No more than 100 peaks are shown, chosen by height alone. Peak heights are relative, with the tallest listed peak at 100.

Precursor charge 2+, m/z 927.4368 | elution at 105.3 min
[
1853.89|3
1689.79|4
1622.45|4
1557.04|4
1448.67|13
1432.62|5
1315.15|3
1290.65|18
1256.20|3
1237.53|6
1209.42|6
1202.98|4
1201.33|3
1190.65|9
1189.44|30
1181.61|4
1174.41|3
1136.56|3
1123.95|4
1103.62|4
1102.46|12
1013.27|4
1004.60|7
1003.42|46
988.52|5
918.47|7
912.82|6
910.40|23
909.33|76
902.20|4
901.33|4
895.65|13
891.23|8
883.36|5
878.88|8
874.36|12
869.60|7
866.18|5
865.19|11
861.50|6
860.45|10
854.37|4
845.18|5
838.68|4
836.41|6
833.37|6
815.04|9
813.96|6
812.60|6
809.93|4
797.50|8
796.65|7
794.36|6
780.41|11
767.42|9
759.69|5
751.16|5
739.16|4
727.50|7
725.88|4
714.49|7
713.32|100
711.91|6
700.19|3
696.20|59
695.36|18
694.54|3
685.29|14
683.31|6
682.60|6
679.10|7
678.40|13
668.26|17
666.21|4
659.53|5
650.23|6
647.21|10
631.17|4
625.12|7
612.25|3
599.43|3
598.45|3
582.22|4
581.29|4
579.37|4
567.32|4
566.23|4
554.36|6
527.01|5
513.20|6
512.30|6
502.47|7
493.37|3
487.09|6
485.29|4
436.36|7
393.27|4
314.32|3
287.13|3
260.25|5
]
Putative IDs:
- EFESATSVEEQDEILK: secure
Elemental formula: C79H124N18O33; Theoretical neutral mass: 1852.8578 Da; Measured neutral mass: 1852.859 Da
Assigned peaks:
1003.42	y8
1189.44	y10
1290.65	y11
1448.67	y13
874.36	y7
1102.46	y9
780.41	y14-H2O++
647.21	b6-H2O
1004.60	y8 13C
918.47	precursor-H2O++
833.37	b8-H2O
1237.53	b11
1209.42	a11
260.25	y2
1103.62	y9 13C
485.29	y4-NH3

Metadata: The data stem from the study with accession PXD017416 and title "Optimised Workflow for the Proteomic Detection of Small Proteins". Recorded for this sample: organism: Bacillus subtilis; strain: 168 trp+; material: cells; extract: Arg-C digest; method: LTQ Orbitrap Elite, CID. Fragment ions were generated by CID. Fragments were measured at unit resolution, so match them within 0.5 m/z.